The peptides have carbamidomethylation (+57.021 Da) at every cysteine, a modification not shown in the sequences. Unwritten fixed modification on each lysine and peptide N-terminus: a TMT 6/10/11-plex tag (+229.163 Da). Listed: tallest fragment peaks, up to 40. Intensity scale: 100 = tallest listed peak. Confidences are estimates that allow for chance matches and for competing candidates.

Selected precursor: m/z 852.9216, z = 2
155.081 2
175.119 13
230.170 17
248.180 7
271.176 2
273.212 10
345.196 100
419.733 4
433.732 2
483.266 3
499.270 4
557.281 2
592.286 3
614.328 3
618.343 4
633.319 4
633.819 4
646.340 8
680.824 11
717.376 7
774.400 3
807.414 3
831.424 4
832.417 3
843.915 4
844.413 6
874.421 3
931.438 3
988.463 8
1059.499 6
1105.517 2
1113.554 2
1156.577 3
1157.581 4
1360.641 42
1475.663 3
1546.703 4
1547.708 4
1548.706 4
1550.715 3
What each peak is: y1 (175.119) | y5 (592.286) | y8 (874.421) | y9 (931.438) | y10 (988.463) | y11 (1059.499) | y14 (1360.641) | y14^2 (680.824) | b1 (345.196) | b3 (499.270) | b4 (646.340) | b5 (717.376) | b6 (774.400) | b7 (831.424) | b10 (1113.554) | y2-NH3 (271.176) | a4 (618.343) | precursor-H2O^2 (843.915) | precursor-NH3^2 (844.413) | internal-PG (155.081) | cleaved tag (230.170)
Putative IDs: {"DPGFAGGPNASGCLR": "confident, 99%"}
PTMs: only the fixed ones; Molecular formula: C69[13C]4H114N21[15N]O23S; Explained intensity: 78%; Bond coverage: 8 of 14; Precursor neutral mass: 1703.829 Da; Residues the ladder does not order: P2-G3, P8-A10, S11-L14

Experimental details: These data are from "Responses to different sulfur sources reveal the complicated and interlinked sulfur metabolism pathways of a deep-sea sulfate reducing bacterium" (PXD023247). Origin (species): Oceanidesulfovibrio marinus. Experimental condition: run type: fraction series; strain: CS1; material: cells. Protein digestion was performed with trypsin. The fragmentation method was HCD, and the measurements were made on Q Exactive Plus.